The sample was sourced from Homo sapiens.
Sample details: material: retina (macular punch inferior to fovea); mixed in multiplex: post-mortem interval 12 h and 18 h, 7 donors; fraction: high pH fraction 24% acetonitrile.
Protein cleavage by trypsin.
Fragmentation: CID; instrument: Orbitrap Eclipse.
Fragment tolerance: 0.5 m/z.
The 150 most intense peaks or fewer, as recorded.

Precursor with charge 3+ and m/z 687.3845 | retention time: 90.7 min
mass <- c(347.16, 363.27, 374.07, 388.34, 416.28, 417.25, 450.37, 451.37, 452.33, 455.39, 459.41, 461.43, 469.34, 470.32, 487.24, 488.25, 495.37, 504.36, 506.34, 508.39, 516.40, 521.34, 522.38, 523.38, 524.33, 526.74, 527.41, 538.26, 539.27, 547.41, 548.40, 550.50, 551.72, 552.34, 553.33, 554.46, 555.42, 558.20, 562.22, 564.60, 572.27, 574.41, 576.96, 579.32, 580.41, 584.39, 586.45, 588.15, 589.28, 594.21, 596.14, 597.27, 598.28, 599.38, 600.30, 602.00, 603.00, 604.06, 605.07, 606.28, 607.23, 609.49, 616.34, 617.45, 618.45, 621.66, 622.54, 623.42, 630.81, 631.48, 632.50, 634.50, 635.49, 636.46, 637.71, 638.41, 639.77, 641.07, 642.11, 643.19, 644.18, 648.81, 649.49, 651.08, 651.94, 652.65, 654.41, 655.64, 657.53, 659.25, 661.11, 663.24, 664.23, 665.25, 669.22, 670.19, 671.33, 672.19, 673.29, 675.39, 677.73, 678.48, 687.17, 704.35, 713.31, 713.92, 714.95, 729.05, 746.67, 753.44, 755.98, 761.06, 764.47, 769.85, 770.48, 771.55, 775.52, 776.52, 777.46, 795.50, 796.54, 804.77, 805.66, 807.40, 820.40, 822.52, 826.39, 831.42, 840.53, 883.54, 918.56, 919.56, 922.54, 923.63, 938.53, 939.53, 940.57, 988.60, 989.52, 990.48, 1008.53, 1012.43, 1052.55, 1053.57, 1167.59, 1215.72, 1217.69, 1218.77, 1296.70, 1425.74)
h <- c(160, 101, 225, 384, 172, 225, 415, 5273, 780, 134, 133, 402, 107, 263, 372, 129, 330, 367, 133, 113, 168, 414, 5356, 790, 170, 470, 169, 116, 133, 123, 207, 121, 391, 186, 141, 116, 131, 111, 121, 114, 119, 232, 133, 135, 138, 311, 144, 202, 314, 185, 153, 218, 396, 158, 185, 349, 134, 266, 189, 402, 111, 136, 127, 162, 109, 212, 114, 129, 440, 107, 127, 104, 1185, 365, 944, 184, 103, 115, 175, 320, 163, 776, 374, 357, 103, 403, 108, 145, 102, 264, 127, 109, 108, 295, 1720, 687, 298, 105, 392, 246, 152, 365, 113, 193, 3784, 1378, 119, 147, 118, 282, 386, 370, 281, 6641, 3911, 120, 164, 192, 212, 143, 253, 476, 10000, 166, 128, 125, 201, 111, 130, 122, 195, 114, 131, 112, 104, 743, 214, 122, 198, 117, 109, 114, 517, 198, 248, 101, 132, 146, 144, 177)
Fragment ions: 451.37 is y1 | 452.33 is y1 M+1 | 470.32 is b6^2+ | 504.36 is y2-H2O | 522.38 is y2 | 523.38 is y2 M+1 | 584.39 is b8^2+ | 606.28 is b3 | 607.23 is b3 M+1 | 635.49 is y3 | 636.46 is y3 M+1 | 648.81 is b9^2+ | 713.31 is b10^2+ | 753.44 is b4 | 764.47 is y4 | 769.85 is b11^2+ | 777.46 is y11^2+ | 805.66 is b12^2+ | 939.53 is b6 | 940.57 is b6 M+1 | 1052.55 is b7 | 1053.57 is b7 M+1 | 1167.59 is b8
Hits: {"[TMTpro]-N[Deamidated]SVFSVLDEEIAK[TMTpro]": "fairly high, 95%"}
Error: -0.9 ppm; Intensity explained: 55%; Cleavages seen: 10 of 12; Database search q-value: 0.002; From protein: Microtubule-actin cross-linking factor 1, isoforms 1/2/3/4/5 (MACF1, Q9UPN3); Residues: 1211-1223; Protein's organism: Homo sapiens; Stretches of unproven order: N1-S2, S5-V6